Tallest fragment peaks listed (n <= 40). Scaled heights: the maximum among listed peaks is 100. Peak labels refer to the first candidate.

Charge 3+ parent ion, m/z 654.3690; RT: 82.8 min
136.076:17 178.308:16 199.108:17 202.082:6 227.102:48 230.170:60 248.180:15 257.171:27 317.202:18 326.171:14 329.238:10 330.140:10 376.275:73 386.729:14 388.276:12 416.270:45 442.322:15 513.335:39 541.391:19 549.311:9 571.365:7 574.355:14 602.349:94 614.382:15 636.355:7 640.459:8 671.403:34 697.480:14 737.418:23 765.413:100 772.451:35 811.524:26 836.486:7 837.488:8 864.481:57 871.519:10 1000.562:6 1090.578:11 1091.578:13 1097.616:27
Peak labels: immonium Y (136.076) | int PE-CO (199.108) | int PE (227.102) | intact tag (230.170) | y2 2+ (257.171) | b1 (317.202) | int VPE (326.171) | y1 (376.275) | y5 2+ (386.729) | a2 (388.276) | b2 (416.270) | y2 (513.335) | y8 2+ (549.311) | a3 (574.355) | b3 (602.349) | y3 (614.382) | y4 (671.403) | a4 (737.418) | b4 (765.413) | y5 (772.451) | a5 (836.486) | b5 (864.481) | y6 (871.519) | y7 (1000.562) | b7 (1090.578) | b7 M+1 (1091.578) | y8 (1097.616)
Suggested sequence: [TMT6plex]-SVWYVPEVTGTHK[TMT6plex] (99%)
Modifications: a TMT 6/10/11-plex tag on the N-terminus and a TMT 6/10/11-plex tag on K13
Monoisotopic mass: 1960.0824 Da
Explained intensity: 84%
Taxon: Mus musculus
Order not shown by the fragments: none

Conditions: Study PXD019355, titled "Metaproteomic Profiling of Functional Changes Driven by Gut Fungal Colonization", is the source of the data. The sample derives from Mus musculus. Recorded for this sample: material: jejunal tissue. For digestion, trypsin was used. Note that the data were acquired on Orbitrap Fusion Lumos with HCD fragmentation.